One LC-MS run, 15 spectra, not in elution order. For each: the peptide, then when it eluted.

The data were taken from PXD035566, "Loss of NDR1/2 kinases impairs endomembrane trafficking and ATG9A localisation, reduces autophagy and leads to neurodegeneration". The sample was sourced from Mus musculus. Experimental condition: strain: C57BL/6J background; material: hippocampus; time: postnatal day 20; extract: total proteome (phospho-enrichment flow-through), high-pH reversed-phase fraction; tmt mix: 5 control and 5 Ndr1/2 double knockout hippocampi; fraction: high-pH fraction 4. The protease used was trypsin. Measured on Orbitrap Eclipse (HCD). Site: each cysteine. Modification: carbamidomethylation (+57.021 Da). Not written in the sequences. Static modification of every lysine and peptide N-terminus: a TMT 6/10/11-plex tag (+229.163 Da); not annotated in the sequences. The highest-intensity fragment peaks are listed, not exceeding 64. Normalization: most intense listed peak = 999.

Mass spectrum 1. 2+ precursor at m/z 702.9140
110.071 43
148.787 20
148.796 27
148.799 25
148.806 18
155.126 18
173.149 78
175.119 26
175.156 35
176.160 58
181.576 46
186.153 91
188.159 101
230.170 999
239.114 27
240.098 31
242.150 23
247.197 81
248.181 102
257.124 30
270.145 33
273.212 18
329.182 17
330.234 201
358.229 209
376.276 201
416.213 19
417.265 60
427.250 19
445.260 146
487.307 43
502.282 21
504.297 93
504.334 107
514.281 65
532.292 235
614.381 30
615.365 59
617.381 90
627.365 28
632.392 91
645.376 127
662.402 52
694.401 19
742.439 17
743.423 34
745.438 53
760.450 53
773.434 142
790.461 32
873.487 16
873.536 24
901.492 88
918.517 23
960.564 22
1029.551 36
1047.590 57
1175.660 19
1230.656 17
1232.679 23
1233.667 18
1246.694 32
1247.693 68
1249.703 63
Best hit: QSSLQQQK
Certainty: very high, 99%
Fragment matches: {"cleaved tag": 230.17, "internal LQ": 242.15, "internal QQ": 257.12, "internal SLQ": 329.18, "a1": 330.23, "b1": 358.23, "y1": 376.28, "internal SSLQ": 416.21, "a2": 417.27, "b2-H2O": 427.25, "b2": 445.26, "y2-NH3": 487.31, "a3": 504.30, "y2": 504.33, "b3-H2O": 514.28, "b3": 532.29, "y3-H2O": 614.38, "y3-NH3": 615.37, "a4": 617.38, "b4-H2O": 627.37, "y3": 632.39, "b4": 645.38, "parent-NH3++": 694.40, "y4-H2O": 742.44, "y4-NH3": 743.42, "a5": 745.44, "y4": 760.45, "b5": 773.43, "y5": 873.54, "b6": 901.49, "y6": 960.56, "b7": 1029.55, "y7": 1047.59}
RT (min): 32.0

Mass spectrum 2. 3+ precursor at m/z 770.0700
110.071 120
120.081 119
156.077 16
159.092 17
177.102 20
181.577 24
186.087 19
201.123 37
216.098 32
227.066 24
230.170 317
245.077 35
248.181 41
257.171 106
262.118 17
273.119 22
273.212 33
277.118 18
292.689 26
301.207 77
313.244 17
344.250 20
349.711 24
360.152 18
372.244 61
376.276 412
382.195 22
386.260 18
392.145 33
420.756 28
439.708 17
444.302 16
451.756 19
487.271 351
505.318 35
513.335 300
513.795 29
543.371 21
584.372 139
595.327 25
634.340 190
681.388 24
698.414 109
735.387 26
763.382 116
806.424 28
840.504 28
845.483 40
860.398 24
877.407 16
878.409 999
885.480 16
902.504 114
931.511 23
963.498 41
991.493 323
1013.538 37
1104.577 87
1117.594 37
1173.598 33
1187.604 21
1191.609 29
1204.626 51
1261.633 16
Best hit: AADFEDLLSSQGFNAHK
Certainty: very high, 99%
Fragment matches: {"imm. H": 110.07, "imm. F": 120.08, "internal QG": 186.09, "internal LS": 201.12, "internal SQ": 216.10, "internal ED-H2O": 227.07, "cleaved tag": 230.17, "internal ED": 245.08, "y2++": 257.17, "internal FN": 262.12, "internal SQG": 273.12, "a1": 273.21, "internal FE": 277.12, "y3++": 292.69, "b1": 301.21, "a2": 344.25, "y4++": 349.71, "internal SSQG": 360.15, "b2": 372.24, "y1": 376.28, "internal DFE": 392.15, "y6++": 451.76, "b3": 487.27, "y2": 513.34, "y3": 584.37, "b4": 634.34, "y4-NH3": 681.39, "y4": 698.41, "a5": 735.39, "b5": 763.38, "y5": 845.48, "b6-H2O": 860.40, "b6": 878.41, "y6-NH3": 885.48, "y6": 902.50, "a7": 963.50, "b7": 991.49, "y7-NH3": 1013.54, "b8": 1104.58, "y8": 1117.59, "b9-H2O": 1173.60, "y9-NH3": 1187.60, "b9": 1191.61, "y9": 1204.63}
RT (min): 117.0

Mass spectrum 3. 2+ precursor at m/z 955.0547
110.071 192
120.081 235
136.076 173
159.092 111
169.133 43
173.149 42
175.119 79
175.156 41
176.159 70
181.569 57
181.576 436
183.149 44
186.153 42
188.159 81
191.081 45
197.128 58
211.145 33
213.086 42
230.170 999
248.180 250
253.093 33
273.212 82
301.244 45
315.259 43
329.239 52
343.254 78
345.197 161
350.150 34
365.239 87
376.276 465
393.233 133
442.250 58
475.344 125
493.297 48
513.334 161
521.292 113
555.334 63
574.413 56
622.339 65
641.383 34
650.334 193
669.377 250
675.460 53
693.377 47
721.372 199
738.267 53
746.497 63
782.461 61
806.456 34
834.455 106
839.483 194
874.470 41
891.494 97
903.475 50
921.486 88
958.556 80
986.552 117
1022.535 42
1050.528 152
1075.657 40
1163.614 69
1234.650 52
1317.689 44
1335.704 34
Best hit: YQEALSELATVVK
Certainty: very high, 99%
Fragment matches: {"imm. Y": 136.08, "cleaved tag": 230.17, "a1": 365.24, "y1": 376.28, "b1": 393.23, "y2": 475.34, "a2": 493.30, "b2": 521.29, "y3": 574.41, "a3": 622.34, "b3": 650.33, "y4": 675.46, "a4": 693.38, "b4": 721.37, "y5": 746.50, "a5": 806.46, "b5": 834.46, "b6-H2O": 903.48, "b6": 921.49, "a7": 1022.54, "b7": 1050.53, "y8": 1075.66, "b8": 1163.61, "b9": 1234.65, "b10-H2O": 1317.69, "b10": 1335.70}
RT (min): 140.6

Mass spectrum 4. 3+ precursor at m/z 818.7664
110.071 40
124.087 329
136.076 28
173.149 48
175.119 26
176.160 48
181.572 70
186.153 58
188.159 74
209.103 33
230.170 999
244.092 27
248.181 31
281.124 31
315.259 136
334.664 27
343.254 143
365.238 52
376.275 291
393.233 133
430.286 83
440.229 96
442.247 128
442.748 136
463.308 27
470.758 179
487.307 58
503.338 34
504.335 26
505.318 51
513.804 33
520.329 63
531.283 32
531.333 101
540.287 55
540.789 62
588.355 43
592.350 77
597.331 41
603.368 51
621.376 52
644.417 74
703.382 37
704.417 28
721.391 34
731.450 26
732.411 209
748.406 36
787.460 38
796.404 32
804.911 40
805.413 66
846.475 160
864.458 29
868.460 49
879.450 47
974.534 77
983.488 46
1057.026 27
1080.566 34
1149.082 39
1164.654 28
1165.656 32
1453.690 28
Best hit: LSTLSDQVNQRDFESEK
Certainty: very high, 99%
Fragment matches: {"cleaved tag": 230.17, "a1": 315.26, "b1": 343.25, "y1": 376.28, "b2": 430.29, "y2-H2O": 487.31, "a3": 503.34, "y2": 505.32, "b3": 531.33, "y3": 592.35, "b4": 644.42, "y4-H2O": 703.38, "y4": 721.39, "b5": 731.45, "y11-NH3++": 796.40, "y11++": 804.91, "y11++ M+1": 805.41, "b6": 846.48, "y5": 868.46, "b7": 974.53, "y6": 983.49}
RT (min): 84.6

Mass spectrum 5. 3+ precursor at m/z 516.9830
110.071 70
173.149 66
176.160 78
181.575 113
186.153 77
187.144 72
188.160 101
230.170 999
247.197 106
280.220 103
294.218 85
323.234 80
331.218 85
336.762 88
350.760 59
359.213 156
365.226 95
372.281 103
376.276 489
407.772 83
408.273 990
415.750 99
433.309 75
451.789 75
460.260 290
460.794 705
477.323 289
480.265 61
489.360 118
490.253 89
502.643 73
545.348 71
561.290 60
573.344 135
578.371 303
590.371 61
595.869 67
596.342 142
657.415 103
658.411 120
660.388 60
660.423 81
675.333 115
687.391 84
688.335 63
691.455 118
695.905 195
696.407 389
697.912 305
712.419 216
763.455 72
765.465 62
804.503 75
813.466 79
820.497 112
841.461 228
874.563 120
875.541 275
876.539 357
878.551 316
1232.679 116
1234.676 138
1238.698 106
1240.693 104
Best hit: ETIRELTTK
Certainty: very high, 99%
Fragment matches: {"cleaved tag": 230.17, "a1": 331.22, "b1": 359.21, "b4++": 365.23, "y1": 376.28, "b2": 460.26, "y2": 477.32, "y7++": 545.35, "b3": 573.34, "y3": 578.37, "y8++": 595.87, "y4": 691.46, "b4-NH3": 712.42, "y5": 820.50, "b5-NH3": 841.46}
RT (min): 60.8

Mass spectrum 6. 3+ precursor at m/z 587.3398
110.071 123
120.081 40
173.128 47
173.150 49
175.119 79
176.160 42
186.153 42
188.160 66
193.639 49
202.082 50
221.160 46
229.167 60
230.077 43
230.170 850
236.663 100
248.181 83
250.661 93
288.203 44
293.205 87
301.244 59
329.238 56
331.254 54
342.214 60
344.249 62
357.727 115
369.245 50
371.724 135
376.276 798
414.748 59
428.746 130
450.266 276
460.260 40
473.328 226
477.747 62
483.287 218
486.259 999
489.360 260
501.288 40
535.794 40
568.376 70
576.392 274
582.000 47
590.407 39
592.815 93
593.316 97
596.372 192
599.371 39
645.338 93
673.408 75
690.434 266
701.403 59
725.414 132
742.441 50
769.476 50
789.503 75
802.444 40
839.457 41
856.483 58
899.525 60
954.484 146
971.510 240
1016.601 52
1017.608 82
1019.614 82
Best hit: RNLENDVNSLK
Certainty: very high, 99%
Fragment matches: {"b1++": 193.64, "internal NS": 202.08, "internal ND": 230.08, "cleaved tag": 230.17, "b2++": 250.66, "b4++": 371.72, "y1": 376.28, "b5++": 428.75, "b6-NH3++": 477.75, "b2-NH3": 483.29, "b6++": 486.26, "y2": 489.36, "b7++": 535.79, "y3": 576.39, "b8++": 592.82, "b8++ M+1": 593.32, "b3-NH3": 596.37, "y4-NH3": 673.41, "y4": 690.43, "b4-NH3": 725.41, "b4": 742.44, "y5": 789.50, "b5-NH3": 839.46, "b5": 856.48, "b6-NH3": 954.48, "b6": 971.51}
RT (min): 60.1

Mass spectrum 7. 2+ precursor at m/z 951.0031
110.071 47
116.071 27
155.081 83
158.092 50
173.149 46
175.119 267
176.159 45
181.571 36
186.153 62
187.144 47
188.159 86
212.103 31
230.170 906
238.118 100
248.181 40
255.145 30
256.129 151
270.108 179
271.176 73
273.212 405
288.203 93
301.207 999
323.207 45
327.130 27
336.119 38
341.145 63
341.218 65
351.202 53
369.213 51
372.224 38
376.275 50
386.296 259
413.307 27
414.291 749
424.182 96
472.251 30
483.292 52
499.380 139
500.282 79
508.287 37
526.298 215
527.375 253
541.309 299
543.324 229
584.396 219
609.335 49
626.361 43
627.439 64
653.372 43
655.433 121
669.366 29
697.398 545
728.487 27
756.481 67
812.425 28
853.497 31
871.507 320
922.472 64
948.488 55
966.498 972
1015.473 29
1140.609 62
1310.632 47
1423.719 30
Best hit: ALIGATDPGDAM(ox)PGTIR
Certainty: very high, 99%
Fragment matches: {"internal PG": 155.08, "y1-NH3": 158.09, "y1": 175.12, "cleaved tag": 230.17, "internal PGT-H2O": 238.12, "internal PGT": 256.13, "internal DPG": 270.11, "y2-NH3": 271.18, "a1": 273.21, "y2": 288.20, "b1": 301.21, "internal PGDA": 341.15, "internal PGTI": 369.21, "y3-NH3": 372.22, "a2": 386.30, "b2": 414.29, "a3": 499.38, "y5-NH3": 526.30, "b3": 527.38, "y5": 543.32, "b4": 584.40, "y6-CH4SO": 626.36, "a5": 627.44, "b5": 655.43, "y7-CH4SO": 697.40, "a6": 728.49, "b6": 756.48, "y8-CH4SO": 812.43, "b7-H2O": 853.50, "b7": 871.51, "y10-CH4SO": 966.50, "b10": 1140.61, "y14-CH4SO": 1310.63, "y15-CH4SO": 1423.72}
RT (min): 79.9

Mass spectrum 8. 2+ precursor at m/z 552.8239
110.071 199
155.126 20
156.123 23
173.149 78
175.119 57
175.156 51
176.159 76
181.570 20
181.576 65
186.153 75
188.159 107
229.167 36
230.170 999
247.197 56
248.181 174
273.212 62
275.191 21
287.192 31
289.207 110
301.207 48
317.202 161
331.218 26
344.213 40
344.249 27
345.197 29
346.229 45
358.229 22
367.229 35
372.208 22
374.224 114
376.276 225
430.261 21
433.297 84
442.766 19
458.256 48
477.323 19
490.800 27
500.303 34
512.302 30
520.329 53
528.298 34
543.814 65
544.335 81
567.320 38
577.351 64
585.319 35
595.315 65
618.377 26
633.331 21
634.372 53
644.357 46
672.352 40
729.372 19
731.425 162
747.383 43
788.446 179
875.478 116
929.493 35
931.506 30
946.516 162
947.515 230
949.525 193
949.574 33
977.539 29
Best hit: SGPGGSGK
Certainty: very high, 99%
Fragment matches: {"cleaved tag": 230.17, "a1": 289.21, "b1": 317.20, "a2": 346.23, "b2": 374.22, "y1": 376.28, "y2": 433.30, "a4": 500.30, "y3": 520.33, "b4": 528.30, "parent-H2O++": 543.81, "y4": 577.35, "b5": 585.32, "y5": 634.37, "a6": 644.36, "b6": 672.35, "b7": 729.37, "y6": 731.43, "y7": 788.45}
RT (min): 24.7

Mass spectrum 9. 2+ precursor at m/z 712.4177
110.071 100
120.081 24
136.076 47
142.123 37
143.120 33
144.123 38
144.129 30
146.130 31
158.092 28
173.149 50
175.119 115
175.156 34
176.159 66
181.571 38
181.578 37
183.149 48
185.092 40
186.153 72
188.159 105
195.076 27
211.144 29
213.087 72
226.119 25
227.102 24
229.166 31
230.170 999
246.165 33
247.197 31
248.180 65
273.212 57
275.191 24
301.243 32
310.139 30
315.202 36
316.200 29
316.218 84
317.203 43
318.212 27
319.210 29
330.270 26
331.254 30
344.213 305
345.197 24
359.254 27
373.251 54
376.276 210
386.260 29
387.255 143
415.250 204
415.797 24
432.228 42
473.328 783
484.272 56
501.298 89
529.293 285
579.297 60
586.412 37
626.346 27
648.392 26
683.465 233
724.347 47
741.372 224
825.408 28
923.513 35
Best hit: NANPDPLPK
Certainty: very high, 99%
Fragment matches: {"internal PL-CO": 183.15, "internal PD-CO": 185.09, "internal PL": 211.14, "internal PD": 213.09, "cleaved tag": 230.17, "internal PDP": 310.14, "a1": 316.22, "b1": 344.21, "y1": 376.28, "a2": 387.26, "b2": 415.25, "y2": 473.33, "a3": 501.30, "b3": 529.29, "y3": 586.41, "b4": 626.35, "y4": 683.47, "b5-NH3": 724.35, "b5": 741.37}
RT (min): 54.3

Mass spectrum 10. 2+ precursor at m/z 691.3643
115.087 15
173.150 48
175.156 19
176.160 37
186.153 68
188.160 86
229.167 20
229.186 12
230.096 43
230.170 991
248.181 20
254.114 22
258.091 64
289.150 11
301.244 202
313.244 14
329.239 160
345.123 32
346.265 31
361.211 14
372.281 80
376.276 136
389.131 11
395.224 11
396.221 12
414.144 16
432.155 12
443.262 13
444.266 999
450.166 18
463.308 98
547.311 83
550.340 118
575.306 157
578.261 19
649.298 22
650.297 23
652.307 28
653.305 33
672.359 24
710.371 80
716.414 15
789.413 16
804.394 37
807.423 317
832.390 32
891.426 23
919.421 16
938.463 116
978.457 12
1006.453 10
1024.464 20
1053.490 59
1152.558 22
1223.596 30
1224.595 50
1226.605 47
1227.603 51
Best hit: VDMPCSSK
Certainty: very high, 99%
Fragment matches: {"internal PC-CO": 230.10, "cleaved tag": 230.17, "internal PC": 258.09, "a1": 301.24, "b1": 329.24, "internal PCS": 345.12, "y1": 376.28, "internal MPC": 389.13, "internal PCSS": 432.16, "b2": 444.27, "y2": 463.31, "a3": 547.31, "y3": 550.34, "b3": 575.31, "b4": 672.36, "y4": 710.37, "y5-H2O": 789.41, "a5": 804.39, "y5": 807.42, "b5": 832.39, "a6": 891.43, "b6": 919.42, "y6": 938.46, "a7": 978.46, "b7": 1006.45, "y7": 1053.49}
RT (min): 53.1

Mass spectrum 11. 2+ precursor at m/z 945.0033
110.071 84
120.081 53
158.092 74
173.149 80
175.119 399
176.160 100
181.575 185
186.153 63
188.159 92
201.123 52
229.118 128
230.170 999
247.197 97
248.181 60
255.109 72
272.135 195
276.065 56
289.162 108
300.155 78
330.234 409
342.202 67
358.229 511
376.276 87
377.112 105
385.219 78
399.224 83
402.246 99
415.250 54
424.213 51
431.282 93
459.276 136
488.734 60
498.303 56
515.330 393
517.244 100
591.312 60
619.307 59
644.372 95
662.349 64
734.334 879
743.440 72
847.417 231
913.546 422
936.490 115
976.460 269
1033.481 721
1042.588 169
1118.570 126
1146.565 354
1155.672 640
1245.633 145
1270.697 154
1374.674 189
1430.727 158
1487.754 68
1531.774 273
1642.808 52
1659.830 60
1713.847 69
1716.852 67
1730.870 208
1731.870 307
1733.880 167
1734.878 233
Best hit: QTCDIEGLVELLNR
Certainty: very high, 99%
Fragment matches: {"y1-NH3": 158.09, "y1": 175.12, "internal DI-CO": 201.12, "internal DI": 229.12, "cleaved tag": 230.17, "y2-NH3": 272.14, "internal CD": 276.07, "y2": 289.16, "internal IEG": 300.16, "a1": 330.23, "internal LVE": 342.20, "b1": 358.23, "internal TCD": 377.11, "y3-NH3": 385.22, "internal EGLV": 399.22, "y3": 402.25, "a2": 431.28, "b2": 459.28, "y4-NH3": 498.30, "y4": 515.33, "a3": 591.31, "b3": 619.31, "y5": 644.37, "b4": 734.33, "y6": 743.44, "b5": 847.42, "y8": 913.55, "parent-NH3++": 936.49, "b6": 976.46, "b7": 1033.48, "y9": 1042.59, "a8": 1118.57, "b8": 1146.57, "y10": 1155.67, "b9": 1245.63, "y11": 1270.70, "b10": 1374.67, "y12": 1430.73, "b11": 1487.75, "y13": 1531.77}
RT (min): 145.2

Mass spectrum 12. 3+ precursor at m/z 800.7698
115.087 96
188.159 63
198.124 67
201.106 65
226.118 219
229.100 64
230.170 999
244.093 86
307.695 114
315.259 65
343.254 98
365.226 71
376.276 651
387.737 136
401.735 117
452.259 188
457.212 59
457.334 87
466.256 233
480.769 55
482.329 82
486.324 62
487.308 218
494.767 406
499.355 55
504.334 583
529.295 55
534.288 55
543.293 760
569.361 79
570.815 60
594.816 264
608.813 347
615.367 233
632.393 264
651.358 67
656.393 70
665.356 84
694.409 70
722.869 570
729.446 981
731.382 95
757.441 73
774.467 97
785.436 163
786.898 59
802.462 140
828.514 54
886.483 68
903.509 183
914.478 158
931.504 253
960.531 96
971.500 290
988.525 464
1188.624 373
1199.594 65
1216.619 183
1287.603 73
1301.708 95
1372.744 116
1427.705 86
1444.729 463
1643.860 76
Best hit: LRSSEEGPMLDQVPQQK
Certainty: very high, 99%
Fragment matches: {"internal PQ-CO": 198.12, "internal PM-CO": 201.11, "internal PQ": 226.12, "internal PM": 229.10, "cleaved tag": 230.17, "internal DQ": 244.09, "a1": 315.26, "b1": 343.25, "y4++": 365.23, "y1": 376.28, "b5++": 401.74, "internal PMLD": 457.21, "b6++": 466.26, "b2-NH3": 482.33, "y2-H2O": 486.32, "y2-NH3": 487.31, "b7++": 494.77, "b2": 499.36, "y2": 504.33, "b8-H2O++": 534.29, "b8++": 543.29, "b3-NH3": 569.36, "b9++": 608.81, "y3-NH3": 615.37, "y3": 632.39, "b4-NH3": 656.39, "b10++": 665.36, "b11++": 722.87, "y4": 729.45, "a5": 774.47, "b5-NH3": 785.44, "b12++": 786.90, "b5": 802.46, "y5": 828.51, "a6": 903.51, "b6-NH3": 914.48, "b6": 931.50, "a7": 960.53, "b7-NH3": 971.50, "b7": 988.53, "a9": 1188.62, "b9-NH3": 1199.59, "b9": 1216.62, "b11-NH3": 1427.71, "b11": 1444.73}
RT (min): 69.3

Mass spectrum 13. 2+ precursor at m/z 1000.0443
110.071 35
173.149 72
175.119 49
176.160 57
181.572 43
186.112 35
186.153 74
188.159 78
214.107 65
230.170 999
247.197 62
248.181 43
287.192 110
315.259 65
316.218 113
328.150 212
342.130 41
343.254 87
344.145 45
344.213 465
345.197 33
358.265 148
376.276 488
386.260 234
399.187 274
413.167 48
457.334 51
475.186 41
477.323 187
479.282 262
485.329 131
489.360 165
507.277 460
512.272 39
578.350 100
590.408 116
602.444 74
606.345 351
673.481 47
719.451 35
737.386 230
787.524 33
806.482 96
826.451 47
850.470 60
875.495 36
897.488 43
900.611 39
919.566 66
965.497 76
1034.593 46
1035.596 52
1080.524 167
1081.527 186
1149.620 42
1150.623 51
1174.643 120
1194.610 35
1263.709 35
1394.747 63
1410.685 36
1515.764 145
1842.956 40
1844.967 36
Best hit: NYVMIDDISELTK
Certainty: very high, 99%
Fragment matches: {"cleaved tag": 230.17, "a1": 316.22, "internal IDD": 344.15, "b1": 344.21, "y1-H2O": 358.27, "y1": 376.28, "internal MIDD": 475.19, "y2": 477.32, "a2": 479.28, "b2": 507.28, "a3": 578.35, "y3": 590.41, "b3": 606.35, "y4": 719.45, "b4": 737.39, "y5": 806.48, "b5": 850.47, "y6": 919.57, "b6": 965.50, "y7": 1034.59, "y7 M+1": 1035.60, "b7": 1080.52, "b7 M+1": 1081.53, "y8": 1149.62, "y8 M+1": 1150.62}
RT (min): 131.9

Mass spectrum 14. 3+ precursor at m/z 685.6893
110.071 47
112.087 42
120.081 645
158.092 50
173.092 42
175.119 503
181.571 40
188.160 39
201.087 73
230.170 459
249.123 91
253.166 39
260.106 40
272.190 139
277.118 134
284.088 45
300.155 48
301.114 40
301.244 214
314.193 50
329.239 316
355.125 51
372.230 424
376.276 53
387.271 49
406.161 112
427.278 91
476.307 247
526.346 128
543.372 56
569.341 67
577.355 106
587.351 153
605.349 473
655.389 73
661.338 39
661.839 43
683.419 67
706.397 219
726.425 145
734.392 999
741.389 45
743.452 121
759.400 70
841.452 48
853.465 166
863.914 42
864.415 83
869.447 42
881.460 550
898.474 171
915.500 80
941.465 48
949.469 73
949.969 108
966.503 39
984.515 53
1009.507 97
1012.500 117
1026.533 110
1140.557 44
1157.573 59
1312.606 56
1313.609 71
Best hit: VFEEFMQGDAEVLRR
Certainty: very high, 99%
Fragment matches: {"imm. R-NH3": 112.09, "imm. F": 120.08, "y1-NH3": 158.09, "internal AE-CO": 173.09, "y1": 175.12, "internal AE": 201.09, "cleaved tag": 230.17, "internal FE-CO": 249.12, "internal MQ": 260.11, "y4++": 272.19, "internal FE": 277.12, "internal AEV": 300.16, "internal QGD": 301.11, "a1": 301.24, "y2-NH3": 314.19, "b1": 329.24, "y6++": 372.23, "internal FEE": 406.16, "y3-NH3": 427.28, "b2": 476.31, "y4-NH3": 526.35, "y4": 543.37, "a3": 577.36, "b3": 605.35, "y5-NH3": 655.39, "y11++": 661.34, "y11++ M+1": 661.84, "a4": 706.40, "y6-NH3": 726.43, "b4": 734.39, "y6": 743.45, "y7-NH3": 841.45, "a5": 853.47, "y14++": 863.91, "y14++ M+1": 864.42, "b5": 881.46, "y8-NH3": 898.47, "y8": 915.50, "b6": 1012.50, "y9-NH3": 1026.53, "b7": 1140.56, "y10-NH3": 1157.57, "b9": 1312.61, "b9 M+1": 1313.61}
RT (min): 118.6

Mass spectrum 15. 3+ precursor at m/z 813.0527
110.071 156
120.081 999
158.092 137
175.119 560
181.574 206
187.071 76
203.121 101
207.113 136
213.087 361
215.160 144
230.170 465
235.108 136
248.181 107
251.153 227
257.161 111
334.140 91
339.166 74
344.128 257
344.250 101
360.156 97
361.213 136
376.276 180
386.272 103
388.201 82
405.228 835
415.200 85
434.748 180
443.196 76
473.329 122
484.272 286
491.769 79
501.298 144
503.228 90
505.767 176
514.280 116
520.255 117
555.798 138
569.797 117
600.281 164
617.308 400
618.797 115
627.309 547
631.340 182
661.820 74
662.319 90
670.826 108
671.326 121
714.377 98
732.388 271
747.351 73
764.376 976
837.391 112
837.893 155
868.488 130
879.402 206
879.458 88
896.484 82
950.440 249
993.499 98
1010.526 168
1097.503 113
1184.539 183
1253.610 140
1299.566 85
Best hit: RDFTFNQDSFADFPDMVR
Certainty: very high, 99%
Fragment matches: {"imm. F": 120.08, "y1-NH3": 158.09, "y1": 175.12, "internal AD": 187.07, "internal SF-CO": 207.11, "internal PD": 213.09, "cleaved tag": 230.17, "internal SF": 235.11, "b2++": 251.15, "y2-NH3": 257.16, "internal FAD": 334.14, "internal PDM": 344.13, "internal DFP": 360.16, "b1": 386.27, "y3-NH3": 388.20, "y3": 405.23, "internal PDMV": 443.20, "b2-NH3": 484.27, "b2": 501.30, "y4-NH3": 503.23, "b6++": 505.77, "y4": 520.26, "b7++": 569.80, "y5-NH3": 600.28, "y5": 617.31, "b8-NH3++": 618.80, "b8++": 627.31, "b3-NH3": 631.34, "b9-H2O++": 661.82, "b9-H2O++ M+1": 662.32, "b9++": 670.83, "b9++ M+1": 671.33, "b4-NH3": 732.39, "y6-NH3": 747.35, "y6": 764.38, "b12++": 837.39, "b12++ M+1": 837.89, "a5": 868.49, "y7": 879.40, "b5-NH3": 879.46, "b5": 896.48, "y8": 950.44, "b6-NH3": 993.50, "b6": 1010.53, "y9": 1097.50, "y10": 1184.54, "b8": 1253.61, "y11": 1299.57}
RT (min): 124.5